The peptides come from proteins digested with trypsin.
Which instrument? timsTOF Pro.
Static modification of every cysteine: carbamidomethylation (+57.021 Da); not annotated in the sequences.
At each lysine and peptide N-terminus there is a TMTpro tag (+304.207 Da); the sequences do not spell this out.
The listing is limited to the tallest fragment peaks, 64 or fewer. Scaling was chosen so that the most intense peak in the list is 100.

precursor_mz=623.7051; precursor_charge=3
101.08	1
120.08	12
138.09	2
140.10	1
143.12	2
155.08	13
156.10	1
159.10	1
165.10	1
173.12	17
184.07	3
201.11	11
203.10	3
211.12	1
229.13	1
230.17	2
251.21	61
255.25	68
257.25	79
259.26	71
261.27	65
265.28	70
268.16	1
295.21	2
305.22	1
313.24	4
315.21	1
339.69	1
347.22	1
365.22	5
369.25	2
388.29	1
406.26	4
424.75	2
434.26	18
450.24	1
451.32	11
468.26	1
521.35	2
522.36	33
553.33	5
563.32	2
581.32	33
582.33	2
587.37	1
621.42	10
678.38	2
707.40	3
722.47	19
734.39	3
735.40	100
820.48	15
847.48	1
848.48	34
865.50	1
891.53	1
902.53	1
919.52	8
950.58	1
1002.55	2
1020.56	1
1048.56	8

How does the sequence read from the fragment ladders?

The precursor ion (m/z 623.7051, charge 3+) has a neutral mass of 1868.093 Da.

Take water plus a proton (19.018) as the start and read the y series from the C-terminus:
y1 451.32: +432.30 = K(+304.21)
y2 522.36: +71.04 = A
y3 621.42: +99.06 = V
y4 722.47: +101.05 = T
y6 950.58: +228.11 = a gap, perhaps D + L/I, or E + V, or M + P
The whole peptide (MH+) lies 918.52 above the last y ion, matching a gap of unknown composition

b series, read from the N-terminus, beginning at a proton (1.007):
b1 434.26: +433.25 = E with the terminal +304.21
b2 581.32: +147.06 = F
b3 678.38: +97.06 = P
b4 735.40: +57.02 = G
b5 848.48: +113.08 = L/I
b6 919.52: +71.04 = A
b7 1048.56: +129.04 = E

Between the cleavages of b 1048.56 and y 722.47, by the precursor mass: 99.08 = V

Peptide matched to the spectrum: EFPGLAEVTVAK, computed mass 1868.090 Da. The steps do not tell L from I, so the letters chosen there are not shown by the ladders.

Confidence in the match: 99%
Annotation: 451.32: y1, 522.36: y2, 621.42: y3, 722.47: y4, 950.58: y6, 434.26: b1, 581.32: b2, 678.38: b3, 735.40: b4, 848.48: b5, 919.52: b6, 1048.56: b7, 563.32: b2-H2O, 406.26: a1, 553.33: a2, 707.40: a4, 820.48: a5, 1020.56: a7, 268.16: int PGL, 120.08: immonium F